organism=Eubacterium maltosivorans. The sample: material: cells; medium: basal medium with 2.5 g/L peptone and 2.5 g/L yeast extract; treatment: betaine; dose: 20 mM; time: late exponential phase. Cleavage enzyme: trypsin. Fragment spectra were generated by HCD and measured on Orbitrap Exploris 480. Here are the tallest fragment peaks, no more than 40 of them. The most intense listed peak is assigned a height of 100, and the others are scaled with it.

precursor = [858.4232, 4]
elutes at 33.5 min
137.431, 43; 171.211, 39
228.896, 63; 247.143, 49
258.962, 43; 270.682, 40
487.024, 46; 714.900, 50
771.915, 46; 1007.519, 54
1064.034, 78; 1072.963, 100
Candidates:
#1 VFESEEAAQEAINNDQINPGDVVVIRYEGPK [60%]
Matched peaks: b2 (247.143), y13++ (714.900), y14++ (771.915), y19++ (1064.034)